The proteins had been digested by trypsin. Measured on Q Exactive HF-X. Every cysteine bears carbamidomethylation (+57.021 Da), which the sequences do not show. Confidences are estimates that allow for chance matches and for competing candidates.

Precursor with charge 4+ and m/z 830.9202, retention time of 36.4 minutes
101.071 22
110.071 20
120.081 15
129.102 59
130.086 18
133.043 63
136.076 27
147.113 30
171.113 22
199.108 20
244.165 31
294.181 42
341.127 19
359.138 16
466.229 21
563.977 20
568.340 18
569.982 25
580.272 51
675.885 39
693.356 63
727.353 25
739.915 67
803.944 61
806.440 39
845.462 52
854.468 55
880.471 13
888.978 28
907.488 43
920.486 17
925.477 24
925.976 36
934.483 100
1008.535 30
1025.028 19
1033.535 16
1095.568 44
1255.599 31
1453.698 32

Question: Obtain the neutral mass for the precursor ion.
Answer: The m/z less the proton mass (1.00728), all multiplied by 4, is 3319.652 Da.

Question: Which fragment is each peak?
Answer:
immonium Q 101.071
immonium H 110.071
immonium F 120.081
y1-H2O+ 129.102
y1-NH3+ 130.086
immonium C(cam) 133.043
y1+ 147.113
internal PT-CO 171.113
internal PT 199.108
y2+ 294.181
internal TCP-H2O 341.127
internal TCP 359.138
y4+ 466.229
b10++ 568.340
b15+++ 569.982
y5+ 580.272
b12++ 675.885
y6+ 693.356
y13++ 727.353
b13++ 739.915
b14++ 803.944
y7+ 806.440
b15-H2O++ 845.462
b15++ 854.468
y8+ 907.488
b16-H2O++ 925.477
b16-NH3++ 925.976
b16++ 934.483
y9+ 1008.535
b18-NH3++ 1025.028
b18++ 1033.535
y10+ 1095.568
y11+ 1255.599
y13+ 1453.698

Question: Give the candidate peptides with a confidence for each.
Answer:
- KGHVLFRPTVSQQQTCPTCSTTLLNGDFK (confidence 0.99)

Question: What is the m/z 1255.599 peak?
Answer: The peak at m/z 1255.599 is the ion y11+, which here means the last 11 residues (CSTTLLNGDFK), charge 1+.

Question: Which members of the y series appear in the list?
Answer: y1, y2, y4, y5, y6, y7, y8, y9, y10, y11 and y13.